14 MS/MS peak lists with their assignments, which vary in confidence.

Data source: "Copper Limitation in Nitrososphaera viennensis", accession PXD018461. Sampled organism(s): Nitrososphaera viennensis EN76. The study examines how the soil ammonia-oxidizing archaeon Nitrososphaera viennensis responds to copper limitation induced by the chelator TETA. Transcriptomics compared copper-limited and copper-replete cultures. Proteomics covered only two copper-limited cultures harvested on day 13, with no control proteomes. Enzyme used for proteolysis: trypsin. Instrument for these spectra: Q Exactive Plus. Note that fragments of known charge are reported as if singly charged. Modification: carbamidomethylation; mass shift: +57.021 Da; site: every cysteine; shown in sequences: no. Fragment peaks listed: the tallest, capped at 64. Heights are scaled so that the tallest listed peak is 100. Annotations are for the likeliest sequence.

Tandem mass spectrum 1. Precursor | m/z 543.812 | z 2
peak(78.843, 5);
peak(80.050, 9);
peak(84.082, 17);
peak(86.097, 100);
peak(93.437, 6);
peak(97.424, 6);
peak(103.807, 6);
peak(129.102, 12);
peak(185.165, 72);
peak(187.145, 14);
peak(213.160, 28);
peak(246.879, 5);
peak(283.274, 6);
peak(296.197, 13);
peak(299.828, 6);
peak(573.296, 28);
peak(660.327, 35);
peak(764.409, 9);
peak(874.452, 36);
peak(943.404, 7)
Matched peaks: y(7) 573.296; y(8) 660.327; y(10) 874.452; b(2) 213.160; y(1)-H2O 129.102; b(3)-H2O 296.197; a(2) 185.165; K-NH3 immonium 84.082; L/I immonium 86.097
Top candidate: IVTLSPAGGGSK
Match confidence: fairly high, 90%
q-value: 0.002; From protein: Putative polyketide cyclase/dehydrase (NVIE_011330, A0A060HFH4); Observed mass: 1085.609 Da

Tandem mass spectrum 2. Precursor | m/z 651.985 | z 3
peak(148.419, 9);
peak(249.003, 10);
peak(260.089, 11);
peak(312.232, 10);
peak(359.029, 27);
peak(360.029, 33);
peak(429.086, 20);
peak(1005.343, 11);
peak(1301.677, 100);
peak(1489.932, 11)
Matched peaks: b(3) 260.089
Top candidate: SGDDQYKVDTDNIKVEK
Match confidence: very low, 30%
Observed mass: 1952.933 Da

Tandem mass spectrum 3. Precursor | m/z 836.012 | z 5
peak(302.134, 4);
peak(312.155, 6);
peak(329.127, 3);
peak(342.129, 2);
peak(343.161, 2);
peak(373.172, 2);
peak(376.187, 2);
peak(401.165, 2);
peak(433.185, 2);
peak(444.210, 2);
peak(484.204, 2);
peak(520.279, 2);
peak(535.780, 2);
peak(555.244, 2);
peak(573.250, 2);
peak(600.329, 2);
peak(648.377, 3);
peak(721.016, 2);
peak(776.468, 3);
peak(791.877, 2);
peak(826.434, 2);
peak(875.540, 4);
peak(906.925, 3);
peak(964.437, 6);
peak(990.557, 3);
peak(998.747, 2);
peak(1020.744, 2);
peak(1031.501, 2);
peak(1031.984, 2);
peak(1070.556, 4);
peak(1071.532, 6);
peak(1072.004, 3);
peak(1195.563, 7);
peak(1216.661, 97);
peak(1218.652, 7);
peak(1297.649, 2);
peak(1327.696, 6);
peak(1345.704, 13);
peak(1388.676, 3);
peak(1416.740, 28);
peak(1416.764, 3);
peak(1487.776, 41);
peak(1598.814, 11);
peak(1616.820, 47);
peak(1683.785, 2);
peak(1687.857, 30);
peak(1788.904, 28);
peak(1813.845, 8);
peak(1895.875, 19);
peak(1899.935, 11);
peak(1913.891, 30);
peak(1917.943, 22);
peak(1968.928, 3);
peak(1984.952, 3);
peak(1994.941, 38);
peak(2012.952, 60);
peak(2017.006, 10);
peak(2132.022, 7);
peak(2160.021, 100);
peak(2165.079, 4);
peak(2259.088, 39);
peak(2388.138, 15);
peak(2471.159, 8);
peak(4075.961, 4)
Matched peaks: y(4) 520.279; y(5) 648.377; y(6) 776.468; y(7) 875.540; y(8) 990.557; y(10) 1216.661; y(11) 1345.704; y(12) 1416.740; y(13) 1487.776; y(14) 1616.820; y(15) 1687.857; y(16) 1788.904; y(17) 1917.943; y(18) 2017.006; y(23)++ 1297.649; y(29)+++ 1071.532; b(7)++ 433.185; b(8) 964.437; b(12) 1388.676; b(14)++ 791.877; b(15) 1683.785; b(16)++ 906.925; b(17) 1913.891; b(18) 2012.952; b(19) 2160.021; b(20) 2259.088; b(21) 2388.138; y(10)-NH3++ 600.329; y(11)-H2O 1327.696; y(14)-H2O 1598.814; y(17)-H2O 1899.935; b(3)-H2O 329.127; b(17)-H2O 1895.875; b(18)-H2O 1994.941; b(19)-NH3++ 1072.004; b(22)-H2O 2471.159; a(18) 1984.952; a(19) 2132.022; int(ETA) 302.134; int(PED) 342.129; int(AEAA) 343.161; int(TAEA) 373.172; int(FVE) 376.187; int(EAAE) 401.165
Top candidate: VSCTCTRVPVLDGHTETVFVETAEAAEPEDVKKEMLK
Match confidence: high, 99%
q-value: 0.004; From protein: aspartate-semialdehyde dehydrogenase (asd, A0A060HJF8); Observed mass: 4175.024 Da

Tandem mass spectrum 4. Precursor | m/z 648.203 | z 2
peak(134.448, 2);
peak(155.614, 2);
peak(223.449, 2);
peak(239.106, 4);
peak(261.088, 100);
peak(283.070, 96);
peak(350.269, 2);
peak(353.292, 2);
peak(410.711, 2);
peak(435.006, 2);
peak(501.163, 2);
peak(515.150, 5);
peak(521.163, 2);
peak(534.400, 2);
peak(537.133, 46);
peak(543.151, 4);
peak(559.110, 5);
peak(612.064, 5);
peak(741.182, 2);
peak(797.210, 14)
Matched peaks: nothing assigned
Top candidate: no confident match
Observed mass: 1294.391 Da

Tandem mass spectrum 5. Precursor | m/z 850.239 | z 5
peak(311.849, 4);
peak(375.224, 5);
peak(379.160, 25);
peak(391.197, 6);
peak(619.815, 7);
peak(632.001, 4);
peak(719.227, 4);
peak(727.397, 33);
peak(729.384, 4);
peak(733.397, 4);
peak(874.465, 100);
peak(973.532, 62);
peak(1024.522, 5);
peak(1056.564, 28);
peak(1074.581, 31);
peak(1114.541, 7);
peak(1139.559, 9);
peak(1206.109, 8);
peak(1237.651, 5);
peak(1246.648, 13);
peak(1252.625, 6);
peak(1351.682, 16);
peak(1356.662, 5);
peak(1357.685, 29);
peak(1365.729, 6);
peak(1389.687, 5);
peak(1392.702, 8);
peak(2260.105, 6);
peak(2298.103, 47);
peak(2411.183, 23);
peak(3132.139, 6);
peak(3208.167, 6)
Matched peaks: y(3) 375.224; y(11) 1246.648; y(20) 2298.103; y(21) 2411.183; y(21)++ 1206.109; b(7) 727.397; b(8) 874.465; b(9) 973.532; b(10) 1074.581; b(11) 1237.651; b(12) 1351.682; b(10)-H2O 1056.564; int(TYN) 379.160; int(YNL) 391.197
Top candidate: KALELGDFVTYNLATTVLADEVKDEQHTEDVLNSLEVK
Match confidence: fairly high, 90%
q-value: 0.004; From protein: Putative ferritin, Dps family protein (dps2, A0A060HLA0); Observed mass: 4246.159 Da

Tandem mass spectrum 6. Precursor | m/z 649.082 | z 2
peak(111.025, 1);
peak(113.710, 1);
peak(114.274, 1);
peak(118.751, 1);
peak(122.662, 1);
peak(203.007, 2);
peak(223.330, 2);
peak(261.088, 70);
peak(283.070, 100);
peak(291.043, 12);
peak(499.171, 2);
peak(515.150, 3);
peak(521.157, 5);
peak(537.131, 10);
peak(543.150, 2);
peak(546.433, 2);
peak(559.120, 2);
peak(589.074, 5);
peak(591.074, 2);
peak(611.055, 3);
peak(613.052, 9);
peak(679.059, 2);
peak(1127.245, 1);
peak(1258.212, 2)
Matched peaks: nothing assigned
Top candidate: not identified
Observed mass: 1296.149 Da

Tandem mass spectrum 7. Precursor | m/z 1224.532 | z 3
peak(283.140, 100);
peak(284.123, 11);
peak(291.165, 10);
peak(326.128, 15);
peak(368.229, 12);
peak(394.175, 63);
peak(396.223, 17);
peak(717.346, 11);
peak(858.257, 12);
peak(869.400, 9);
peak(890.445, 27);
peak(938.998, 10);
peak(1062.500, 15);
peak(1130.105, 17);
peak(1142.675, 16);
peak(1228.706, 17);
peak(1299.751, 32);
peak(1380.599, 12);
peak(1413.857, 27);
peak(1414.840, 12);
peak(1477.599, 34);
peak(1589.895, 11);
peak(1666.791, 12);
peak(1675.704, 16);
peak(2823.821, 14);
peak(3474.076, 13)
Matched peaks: nothing assigned
Top candidate: none found
Observed mass: 3670.574 Da

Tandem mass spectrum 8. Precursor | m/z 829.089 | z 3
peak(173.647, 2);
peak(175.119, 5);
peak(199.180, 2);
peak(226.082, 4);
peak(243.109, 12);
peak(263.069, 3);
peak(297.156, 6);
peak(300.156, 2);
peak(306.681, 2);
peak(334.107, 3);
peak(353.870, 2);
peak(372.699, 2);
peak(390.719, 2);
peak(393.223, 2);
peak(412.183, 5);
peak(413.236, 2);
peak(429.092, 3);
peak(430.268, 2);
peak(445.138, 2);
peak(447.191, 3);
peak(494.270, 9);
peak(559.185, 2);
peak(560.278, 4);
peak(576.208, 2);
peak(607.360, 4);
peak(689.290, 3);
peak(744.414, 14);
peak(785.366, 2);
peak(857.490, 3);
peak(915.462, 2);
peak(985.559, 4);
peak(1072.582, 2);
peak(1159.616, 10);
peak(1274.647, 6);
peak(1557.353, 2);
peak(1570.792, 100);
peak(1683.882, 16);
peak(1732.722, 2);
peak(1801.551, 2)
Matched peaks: nothing assigned
Top candidate: no reliable match
Observed mass: 2484.245 Da

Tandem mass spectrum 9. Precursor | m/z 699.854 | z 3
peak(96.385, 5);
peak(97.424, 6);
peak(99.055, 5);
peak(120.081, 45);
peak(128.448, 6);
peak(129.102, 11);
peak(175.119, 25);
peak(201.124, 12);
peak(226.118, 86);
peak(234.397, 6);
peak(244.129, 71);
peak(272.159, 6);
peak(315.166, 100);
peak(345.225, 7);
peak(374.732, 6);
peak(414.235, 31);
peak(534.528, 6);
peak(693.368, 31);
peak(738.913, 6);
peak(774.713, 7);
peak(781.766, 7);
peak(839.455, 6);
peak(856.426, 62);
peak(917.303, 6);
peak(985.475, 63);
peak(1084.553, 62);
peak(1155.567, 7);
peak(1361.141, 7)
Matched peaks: nothing assigned
Top candidate: not identified
Observed mass: 2096.540 Da

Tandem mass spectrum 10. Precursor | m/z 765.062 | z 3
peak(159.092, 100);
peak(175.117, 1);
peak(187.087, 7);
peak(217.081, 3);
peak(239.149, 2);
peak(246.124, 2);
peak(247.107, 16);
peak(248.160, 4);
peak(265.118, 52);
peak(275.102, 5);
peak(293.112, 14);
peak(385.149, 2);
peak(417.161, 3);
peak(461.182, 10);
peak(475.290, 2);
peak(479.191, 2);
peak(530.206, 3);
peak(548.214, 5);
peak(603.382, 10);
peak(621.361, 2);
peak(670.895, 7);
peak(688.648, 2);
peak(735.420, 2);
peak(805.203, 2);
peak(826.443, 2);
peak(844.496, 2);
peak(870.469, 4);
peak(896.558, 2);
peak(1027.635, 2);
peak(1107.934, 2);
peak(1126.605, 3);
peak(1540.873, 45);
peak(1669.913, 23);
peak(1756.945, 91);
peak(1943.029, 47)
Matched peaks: nothing assigned
Top candidate: no peptide assigned
Observed mass: 2292.164 Da

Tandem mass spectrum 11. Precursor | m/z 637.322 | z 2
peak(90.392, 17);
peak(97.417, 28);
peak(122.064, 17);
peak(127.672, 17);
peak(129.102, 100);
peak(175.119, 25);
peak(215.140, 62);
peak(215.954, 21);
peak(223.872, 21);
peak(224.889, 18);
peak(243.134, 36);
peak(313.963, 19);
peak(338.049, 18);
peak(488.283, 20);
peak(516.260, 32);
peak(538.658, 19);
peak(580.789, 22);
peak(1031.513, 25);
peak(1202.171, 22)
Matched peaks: y(1) 175.119; y(4) 488.283; y(9) 1031.513; y(9)++ 516.260; b(2) 243.134; a(2) 215.140
Top candidate: IEGNEKDELAR
Match confidence: fairly high, 90%
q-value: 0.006; From protein: Archaeal thermosome (thsA, A0A060HVX6); Observed mass: 1272.629 Da

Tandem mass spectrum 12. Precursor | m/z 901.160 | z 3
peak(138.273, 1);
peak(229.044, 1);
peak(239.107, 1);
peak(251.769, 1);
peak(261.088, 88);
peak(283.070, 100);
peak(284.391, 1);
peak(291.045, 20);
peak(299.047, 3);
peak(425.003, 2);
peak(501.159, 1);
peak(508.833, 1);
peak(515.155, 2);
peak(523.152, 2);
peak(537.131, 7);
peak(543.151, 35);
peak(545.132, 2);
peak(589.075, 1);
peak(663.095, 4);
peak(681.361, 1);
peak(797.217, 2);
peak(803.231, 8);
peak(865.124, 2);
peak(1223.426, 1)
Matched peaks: nothing assigned
Top candidate: none found
Observed mass: 2700.458 Da

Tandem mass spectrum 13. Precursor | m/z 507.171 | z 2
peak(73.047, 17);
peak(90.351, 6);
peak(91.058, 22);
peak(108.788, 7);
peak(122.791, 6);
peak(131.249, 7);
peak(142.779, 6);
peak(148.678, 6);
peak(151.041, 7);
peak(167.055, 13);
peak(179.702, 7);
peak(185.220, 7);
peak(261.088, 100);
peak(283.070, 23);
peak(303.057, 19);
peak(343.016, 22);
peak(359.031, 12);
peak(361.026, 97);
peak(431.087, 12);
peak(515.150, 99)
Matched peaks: nothing assigned
Top candidate: unassigned
Observed mass: 1012.327 Da

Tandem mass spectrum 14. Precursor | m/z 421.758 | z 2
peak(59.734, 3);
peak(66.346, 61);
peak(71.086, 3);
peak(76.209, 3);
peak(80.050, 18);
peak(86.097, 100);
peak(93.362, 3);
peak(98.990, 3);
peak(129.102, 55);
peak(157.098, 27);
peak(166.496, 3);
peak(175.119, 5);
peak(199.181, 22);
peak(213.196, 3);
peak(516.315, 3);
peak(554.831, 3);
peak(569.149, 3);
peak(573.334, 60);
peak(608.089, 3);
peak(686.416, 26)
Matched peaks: nothing assigned
Top candidate: unassigned
Observed mass: 841.501 Da